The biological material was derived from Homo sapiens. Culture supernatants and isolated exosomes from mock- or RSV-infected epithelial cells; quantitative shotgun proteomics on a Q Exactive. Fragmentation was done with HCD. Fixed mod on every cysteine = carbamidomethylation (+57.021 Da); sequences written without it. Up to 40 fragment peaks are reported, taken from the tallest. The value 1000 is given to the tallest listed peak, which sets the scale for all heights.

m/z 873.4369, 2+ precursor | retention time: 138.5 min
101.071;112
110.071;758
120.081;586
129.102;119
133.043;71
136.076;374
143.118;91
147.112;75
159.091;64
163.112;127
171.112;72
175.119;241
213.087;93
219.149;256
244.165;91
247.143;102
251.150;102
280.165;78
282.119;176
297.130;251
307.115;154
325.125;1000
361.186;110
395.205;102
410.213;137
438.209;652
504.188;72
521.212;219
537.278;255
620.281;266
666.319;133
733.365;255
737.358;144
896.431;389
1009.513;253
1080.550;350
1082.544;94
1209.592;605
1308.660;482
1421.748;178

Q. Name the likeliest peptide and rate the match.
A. {"[+43.0058]-GSHLVEALYLVCGER": "99%"}

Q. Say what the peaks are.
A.
- 110.071: immonium H
- 133.043: immonium C(cam)
- 136.076: immonium Y
- 175.119: y1+
- 251.150: internal-HL
- 297.130: a3+
- 307.115: b3-H2O+
- 325.125: b3+
- 361.186: y3+
- 410.213: a4+
- 438.209: b4+
- 504.188: y4-NH3+
- 521.212: y4+
- 537.278: b5+
- 620.281: y5+
- 666.319: b6+
- 733.365: y6+
- 737.358: b7+
- 896.431: y7+
- 1009.513: y8+
- 1080.550: y9+
- 1209.592: y10+
- 1308.660: y11+
- 1421.748: y12+

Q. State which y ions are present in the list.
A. y1, y3, y4, y5, y6, y7, y8, y9, y10, y11 and y12.